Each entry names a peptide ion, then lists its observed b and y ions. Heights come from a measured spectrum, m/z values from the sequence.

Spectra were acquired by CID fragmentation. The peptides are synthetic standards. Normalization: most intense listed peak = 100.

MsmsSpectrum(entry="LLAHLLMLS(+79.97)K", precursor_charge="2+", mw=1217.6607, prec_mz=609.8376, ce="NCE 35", peakList=[(496.754, 100, "y8++"), (553.296, 100, "y9++"), (548.355, 68, "b5"), (792.480, 62, "b7"), (905.564, 58, "b8"), (558.236, 50, "y4"), (661.440, 46, "b6"), (671.320, 39, "y5"), (921.463, 39, "y7"), (992.500, 39, "y8"), (461.235, 37, "y7++"), (435.271, 35, "b4"), (227.175, 31, "b2"), (784.404, 31, "y6"), (427.195, 30, "y3"), (536.785, 25, "b9++"), (314.111, 21, "y2"), (298.213, 20, "b3"), (453.286, 17, "b8++"), (1072.562, 13, "b9"), (331.223, 11, "b6++"), (1105.584, 9, "y9"), (392.706, 5, "y6++"), (336.164, 4, "y5++"), (396.744, 4, "b7++"), (274.681, 2, "b5++")])

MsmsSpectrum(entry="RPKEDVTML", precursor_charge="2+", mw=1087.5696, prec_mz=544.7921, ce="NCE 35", peakList=[(479.245, 100, "b8++"), (725.394, 56, "b6"), (413.725, 46, "b7++"), (826.442, 43, "b7"), (254.161, 40, "b2"), (263.142, 34, "y2"), (626.326, 26, "b5"), (835.423, 16, "y7"), (364.190, 14, "y3"), (382.256, 14, "b3"), (511.299, 13, "b4"), (957.482, 8, "b8"), (363.201, 6, "b6++"), (463.258, 4, "y4"), (707.328, 4, "y6"), (932.476, 4, "y8"), (313.666, 3, "b5++"), (466.742, 2, "y8++"), (578.285, 1, "y5")])

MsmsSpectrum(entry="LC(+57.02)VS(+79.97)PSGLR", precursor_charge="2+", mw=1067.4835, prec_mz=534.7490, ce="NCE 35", peakList=[(795.376, 100, "y7"), (274.122, 73, "b2"), (696.308, 54, "y6"), (478.207, 45, "y8++"), (529.309, 45, "y5"), (373.190, 22, "b3"), (345.224, 12, "y3"), (175.119, 8, "y1"), (432.257, 8, "y4"), (288.203, 5, "y2"), (398.192, 4, "y7++"), (637.242, 3, "b5"), (724.274, 3, "b6"), (894.379, 3, "b8"), (348.657, 2, "y6++"), (540.189, 2, "b4"), (955.407, 2, "y8"), (216.632, 1, "y4++")])

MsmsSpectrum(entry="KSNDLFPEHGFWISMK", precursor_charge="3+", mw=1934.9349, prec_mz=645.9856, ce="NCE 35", peakList=[(904.427, 100, "y15++"), (636.804, 71, "b11++"), (868.439, 66, "y7"), (616.300, 65, "y10++"), (503.252, 48, "y8++"), (534.759, 33, "b9++"), (746.376, 29, "y12++"), (705.357, 28, "b6"), (860.911, 27, "y14++"), (931.452, 24, "b8"), (664.349, 21, "y5"), (895.422, 21, "b15++"), (563.270, 20, "b10++"), (811.417, 17, "y6"), (1005.497, 16, "y8"), (689.834, 15, "y11++"), (1231.593, 15, "y10"), (729.844, 14, "b12++"), (445.204, 13, "b4"), (365.185, 12, "y3"), (829.902, 11, "b14++"), (786.386, 10, "b13++"), (478.269, 9, "y4"), (558.288, 9, "b5"), (803.890, 7, "y13++"), (567.774, 6, "y9++"), (278.153, 4, "y2"), (802.409, 4, "b7"), (353.182, 3, "b6++"), (1134.540, 3, "y9"), (332.678, 2, "y5++"), (401.708, 2, "b7++"), (434.723, 2, "y7++"), (1068.511, 2, "b9"), (216.134, 1, "b2"), (330.177, 1, "b3"), (1125.532, 1, "b10"), (1378.661, 1, "y11")])

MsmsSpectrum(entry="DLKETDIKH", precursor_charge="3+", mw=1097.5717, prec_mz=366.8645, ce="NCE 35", peakList=[(199.132, 100, "y3++"), (156.077, 26, "y1"), (307.169, 25, "y5++"), (435.738, 24, "y7++"), (702.330, 24, "b6"), (351.669, 13, "b6++"), (284.172, 10, "y2"), (486.256, 9, "b4"), (587.304, 9, "b5"), (357.213, 7, "b3"), (397.256, 7, "y3"), (229.118, 4, "b2"), (472.258, 4, "b8++"), (408.211, 3, "b7++"), (492.280, 3, "y8++"), (256.645, 2, "y4++"), (371.690, 2, "y6++"), (512.283, 2, "y4")])